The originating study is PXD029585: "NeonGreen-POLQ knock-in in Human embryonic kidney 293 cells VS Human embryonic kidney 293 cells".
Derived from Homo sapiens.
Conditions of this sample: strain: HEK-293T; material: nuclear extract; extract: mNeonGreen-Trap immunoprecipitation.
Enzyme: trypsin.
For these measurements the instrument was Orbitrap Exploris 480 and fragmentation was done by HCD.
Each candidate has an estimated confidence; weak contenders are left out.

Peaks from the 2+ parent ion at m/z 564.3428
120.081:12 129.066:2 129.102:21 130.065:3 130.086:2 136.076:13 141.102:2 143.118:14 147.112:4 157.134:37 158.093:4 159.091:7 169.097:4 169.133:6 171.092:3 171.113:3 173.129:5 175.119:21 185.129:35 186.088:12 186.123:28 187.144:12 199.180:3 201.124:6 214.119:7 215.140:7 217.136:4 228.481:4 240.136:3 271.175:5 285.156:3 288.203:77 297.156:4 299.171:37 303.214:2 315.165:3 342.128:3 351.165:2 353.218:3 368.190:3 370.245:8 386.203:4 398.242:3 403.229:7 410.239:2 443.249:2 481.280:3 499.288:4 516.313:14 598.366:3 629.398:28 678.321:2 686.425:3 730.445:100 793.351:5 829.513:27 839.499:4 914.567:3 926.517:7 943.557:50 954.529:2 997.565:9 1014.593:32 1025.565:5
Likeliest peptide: IANVTLIDLR, probability 0.99
Mods: none
Calculated monoisotopic mass: 1126.6710 Da
Intensity explained: 78%
Backbone bonds with an ion: 9 of 9
Protein: Lysine-specific demethylase 2A (KDM2A, Q9Y2K7)
Protein positions: 1118-1127
Species: Homo sapiens
Observed mass: 1126.671 Da
Marked peaks: 157.134: a2 | 158.093: y1-NH3 | 173.129: VT-CO internal | 175.119: y1 | 185.129: b2 | 186.088: AN internal | 186.123: NV-CO internal | 187.144: TL-CO internal | 201.124: VT internal | 214.119: NV internal | 215.140: TL internal | 271.175: a3 | 285.156: ANV internal | 288.203: y2 | 297.156: NVT-H2O internal | 299.171: b3 | 315.165: NVT internal | 370.245: a4 | 386.203: y3-NH3 | 398.242: b4 | 403.229: y3 | 443.249: TLID internal | 481.280: b5-H2O | 499.288: b5 | 516.313: y4 | 629.398: y5 | 730.445: y6 | 829.513: y7 | 943.557: y8 | 997.565: y9-NH3 | 1014.593: y9